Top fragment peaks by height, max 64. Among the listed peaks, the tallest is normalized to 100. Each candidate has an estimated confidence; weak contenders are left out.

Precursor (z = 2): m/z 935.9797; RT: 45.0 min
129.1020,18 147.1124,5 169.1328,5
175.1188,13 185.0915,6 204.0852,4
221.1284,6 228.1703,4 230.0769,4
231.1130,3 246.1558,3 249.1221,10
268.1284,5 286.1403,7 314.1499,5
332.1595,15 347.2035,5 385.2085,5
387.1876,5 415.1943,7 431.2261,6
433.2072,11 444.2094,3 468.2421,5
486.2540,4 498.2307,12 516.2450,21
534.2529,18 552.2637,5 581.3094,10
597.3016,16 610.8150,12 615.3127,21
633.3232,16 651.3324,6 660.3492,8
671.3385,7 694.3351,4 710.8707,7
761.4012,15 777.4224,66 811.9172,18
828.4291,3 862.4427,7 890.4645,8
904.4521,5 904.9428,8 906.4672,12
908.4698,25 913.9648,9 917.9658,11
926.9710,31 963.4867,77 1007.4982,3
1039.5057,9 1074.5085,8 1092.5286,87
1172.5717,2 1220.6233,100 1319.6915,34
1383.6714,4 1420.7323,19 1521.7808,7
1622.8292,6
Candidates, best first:
1) FTTTTVKEGEPVSFTAR (99%)
Mods: none; Elemental formula: C83H131N21O28; Theoretical neutral mass: 1869.9472 Da; Bond coverage: 14 of 16; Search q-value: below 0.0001; Precursor neutral mass: 1869.945 Da
Interpreted peaks:
- 1220.6233: y_11
- 1092.5286: y_10
- 963.4867: y_9
- 777.4224: y_7
- 1319.6915: y_12
- 926.9710: precursor-H2O++
- 908.4698: b_8
- 1420.7323: y_13
- 534.2529: b_5-H2O
- 811.9172: y_15++
- 633.3232: b_6-H2O
- 761.4012: y_14++
- 332.1595: b_3-H2O
- 175.1188: y_1
- 610.8150: y_11++
- 906.4672: y_8
- 433.2072: b_4-H2O
- 581.3094: y_5
- 249.1221: b_2
- 890.4645: b_8-H2O
- 1074.5085: y_10-H2O
- 660.3492: y_12++
- 862.4427: y_16++
- 1521.7808: y_14
- 710.8707: y_13++
- 1622.8292: y_15
- 431.2261: internal PVSF
- 221.1284: a_2
- 651.3324: b_6
- 347.2035: y_3
- 552.2637: b_5
- 228.1703: internal VK
- 246.1558: y_2
- 444.2094: internal KEGE
- 231.1130: b_2-H2O

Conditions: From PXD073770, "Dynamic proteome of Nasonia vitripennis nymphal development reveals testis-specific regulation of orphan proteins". The sample originates from Nasonia vitripennis. The peptides result from digestion with trypsin. MS/MS acquired on Q Exactive HF.